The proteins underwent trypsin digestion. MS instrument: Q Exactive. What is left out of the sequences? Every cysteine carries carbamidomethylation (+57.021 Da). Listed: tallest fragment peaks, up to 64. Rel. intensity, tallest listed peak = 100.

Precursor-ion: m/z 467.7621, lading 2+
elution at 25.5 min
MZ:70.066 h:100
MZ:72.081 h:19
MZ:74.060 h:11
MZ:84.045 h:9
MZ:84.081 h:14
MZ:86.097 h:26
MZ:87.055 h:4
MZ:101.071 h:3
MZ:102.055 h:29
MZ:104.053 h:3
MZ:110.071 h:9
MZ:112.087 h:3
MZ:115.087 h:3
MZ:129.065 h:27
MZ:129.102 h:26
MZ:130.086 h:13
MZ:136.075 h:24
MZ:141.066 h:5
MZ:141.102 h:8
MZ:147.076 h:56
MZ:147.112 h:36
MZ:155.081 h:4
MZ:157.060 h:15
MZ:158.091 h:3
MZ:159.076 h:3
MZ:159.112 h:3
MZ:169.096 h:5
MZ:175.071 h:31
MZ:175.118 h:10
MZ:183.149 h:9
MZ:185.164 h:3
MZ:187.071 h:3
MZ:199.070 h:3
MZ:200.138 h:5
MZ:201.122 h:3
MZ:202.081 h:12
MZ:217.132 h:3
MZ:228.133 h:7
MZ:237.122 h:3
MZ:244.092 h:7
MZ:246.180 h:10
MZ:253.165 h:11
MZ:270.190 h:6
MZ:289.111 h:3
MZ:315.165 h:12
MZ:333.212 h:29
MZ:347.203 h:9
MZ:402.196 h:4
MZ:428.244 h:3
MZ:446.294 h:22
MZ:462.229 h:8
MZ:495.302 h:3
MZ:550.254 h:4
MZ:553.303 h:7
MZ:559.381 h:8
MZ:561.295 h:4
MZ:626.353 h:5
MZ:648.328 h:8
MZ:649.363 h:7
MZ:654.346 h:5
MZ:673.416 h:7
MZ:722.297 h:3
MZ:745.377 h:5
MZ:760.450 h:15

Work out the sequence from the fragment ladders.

For precursor m/z 467.7621 and charge 2+: neutral mass 933.510 Da.

y ions in order from the C-terminus, measured from water plus a proton (19.018):
y1 147.112: +128.094 = K
y2 246.180: +99.068 = V
y3 333.212: +87.032 = S
y4 446.294: +113.082 = L/I
y5 559.381: +113.087 = L/I
y6 673.416: +114.035 = N
y7 760.450: +87.034 = S
The gap from the last y ion to the whole peptide (MH+) is 174.07, which corresponds to maybe S + S

Partial sequence: <174.07>SNLLSVK. Mass does not tell L from I, so L stands for either.

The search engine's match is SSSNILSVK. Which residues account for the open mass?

SS weighs 174.064, for the gap of 174.07.
Its calculated mass is 933.513 Da, and the precursor gives 933.510.

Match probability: 99%
Ion assignments: 147.112 -> y1; 246.180 -> y2; 333.212 -> y3; 446.294 -> y4; 559.381 -> y5; 673.416 -> y6; 760.450 -> y7; 175.071 -> b2; 129.102 -> y1-H2O; 130.086 -> y1-NH3; 157.060 -> b2-H2O; 244.092 -> b3-H2O; 147.076 -> a2; 289.111 -> internal SSN; 315.165 -> internal SNI; 402.196 -> internal SSNI; 428.244 -> internal SNIL; 72.081 -> Imm-V; 84.081 -> Imm-K-NH3; 86.097 -> Imm-L/I; 87.055 -> Imm-N
Likely also present: LRPGETPSVDTAR, 3+, precursor 466.91. Ions: 175.118 -> y1; 270.190 -> b2; 347.203 -> y3; 462.229 -> y4; 553.303 -> b5; 561.295 -> y5; 648.328 -> y6; 745.377 -> y7